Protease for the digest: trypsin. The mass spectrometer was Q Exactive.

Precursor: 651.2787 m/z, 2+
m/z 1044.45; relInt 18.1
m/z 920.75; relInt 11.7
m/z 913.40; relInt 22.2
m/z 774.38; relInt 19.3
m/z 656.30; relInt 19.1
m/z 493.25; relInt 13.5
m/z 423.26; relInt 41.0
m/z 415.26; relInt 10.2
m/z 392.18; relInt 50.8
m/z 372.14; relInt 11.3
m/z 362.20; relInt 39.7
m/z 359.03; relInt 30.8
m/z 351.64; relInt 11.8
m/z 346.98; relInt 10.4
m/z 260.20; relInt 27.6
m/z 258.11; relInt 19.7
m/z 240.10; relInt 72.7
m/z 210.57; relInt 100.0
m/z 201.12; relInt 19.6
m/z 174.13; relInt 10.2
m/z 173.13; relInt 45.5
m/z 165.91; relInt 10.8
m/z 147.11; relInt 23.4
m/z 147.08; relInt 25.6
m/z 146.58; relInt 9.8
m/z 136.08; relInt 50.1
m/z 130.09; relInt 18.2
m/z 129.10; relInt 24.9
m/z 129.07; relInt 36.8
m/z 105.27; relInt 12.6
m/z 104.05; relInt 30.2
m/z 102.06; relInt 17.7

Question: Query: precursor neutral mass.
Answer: Using (m/z − 1.00728) × 2, the mass is 1300.543 Da.

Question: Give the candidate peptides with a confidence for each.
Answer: EQMEQYMSQK - near certain, 99%

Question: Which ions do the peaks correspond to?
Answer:
mz,ion
102.06,a1
104.05,imm(M)
129.10,y1-H2O
130.09,y1-NH3
136.08,imm(Y)
147.11,y1
240.10,b2-H2O
258.11,b2
362.20,y3
493.25,y4
656.30,y5
913.40,y7
1044.45,y8

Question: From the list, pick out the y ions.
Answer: y1, y3, y4, y5, y7 and y8.

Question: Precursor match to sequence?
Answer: m/z calculated: 651.2787. Resulting error: +0.1 ppm.